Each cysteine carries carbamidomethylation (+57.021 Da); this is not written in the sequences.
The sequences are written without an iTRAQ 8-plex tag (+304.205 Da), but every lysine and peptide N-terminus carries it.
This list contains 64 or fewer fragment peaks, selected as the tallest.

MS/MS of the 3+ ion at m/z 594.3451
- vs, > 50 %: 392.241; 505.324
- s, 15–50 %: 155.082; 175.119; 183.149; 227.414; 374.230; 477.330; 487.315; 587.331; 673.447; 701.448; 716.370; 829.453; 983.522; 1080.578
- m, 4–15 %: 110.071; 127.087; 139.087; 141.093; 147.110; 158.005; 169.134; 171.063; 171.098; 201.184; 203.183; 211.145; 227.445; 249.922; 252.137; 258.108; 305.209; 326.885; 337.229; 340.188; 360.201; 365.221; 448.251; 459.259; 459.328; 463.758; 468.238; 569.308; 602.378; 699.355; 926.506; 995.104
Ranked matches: {"SLPVPGPLEQVANR": 0.99}
Chemical formula: C72[13C]7H133N22[15N]O23 | Calculated monoisotopic mass: 1780.0150 Da | Error: -0.9 ppm | Matched intensity: 71% | Bond coverage: 12 of 13 | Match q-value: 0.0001 | Neutral mass: 1780.013 Da | Residues the ladder does not order: A12-N13
Fragment matches: {"175.12": "y1+", "360.20": "y3+", "459.26": "y4+", "587.33": "y5+", "716.37": "y6+", "829.45": "y7+", "926.51": "y8+", "463.76": "y8++", "983.52": "y9+", "1080.58": "y10+", "392.24": "b1+", "505.32": "b2+", "602.38": "b3+", "701.45": "b4+", "699.36": "y6-NH3+", "487.32": "b2-H2O+", "477.33": "a2+", "127.09": "int PG-CO", "155.08": "int PG", "183.15": "int LP-CO", "211.15": "int LP", "258.11": "int EQ", "340.19": "int PLE"}

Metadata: Organism(s): Capra hircus. Conditions of this sample: strain: Anhui white goat; material: ovary; itraq mix: prepubertal and pubertal ovaries. Proteins were cut into peptides with trypsin. The measurements were made on Q Exactive HF.